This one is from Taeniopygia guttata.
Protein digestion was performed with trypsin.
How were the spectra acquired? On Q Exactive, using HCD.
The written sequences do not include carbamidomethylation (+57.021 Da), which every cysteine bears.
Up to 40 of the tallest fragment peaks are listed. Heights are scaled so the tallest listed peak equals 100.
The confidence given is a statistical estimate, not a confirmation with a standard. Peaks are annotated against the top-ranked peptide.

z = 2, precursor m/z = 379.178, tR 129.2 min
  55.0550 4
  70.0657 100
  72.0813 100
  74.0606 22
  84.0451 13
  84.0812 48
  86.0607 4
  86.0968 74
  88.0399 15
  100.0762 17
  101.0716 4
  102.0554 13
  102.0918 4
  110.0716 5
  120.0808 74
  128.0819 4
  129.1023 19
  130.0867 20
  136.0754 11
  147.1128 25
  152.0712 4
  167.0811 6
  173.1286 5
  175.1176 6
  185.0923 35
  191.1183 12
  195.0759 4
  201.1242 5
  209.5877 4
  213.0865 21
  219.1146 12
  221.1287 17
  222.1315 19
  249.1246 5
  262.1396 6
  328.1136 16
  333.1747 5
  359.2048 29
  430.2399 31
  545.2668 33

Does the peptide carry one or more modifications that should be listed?
None to report.

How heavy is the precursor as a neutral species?
From (m/z − 1.00728) × 2 we get 756.341 Da.

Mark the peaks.
70.0657  immonium P
88.0399  a1
175.1176  y1
185.0923  a2
195.0759  b2-H2O
213.0865  b2
328.1136  b3
359.2048  y3
430.2399  y4
545.2668  y5

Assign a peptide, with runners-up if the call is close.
{"DPDAPSR": "high, 90%"}

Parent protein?
Phosphatidylethanolamine-binding protein 1 (B5G191), residues 70 to 76 (other genes whose proteins hold it: 3).

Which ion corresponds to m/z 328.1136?
It is b3 at m/z 328.1136: the first 3 residues (DPD), charge 1+.

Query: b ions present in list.
b2 and b3.

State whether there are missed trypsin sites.
Zero.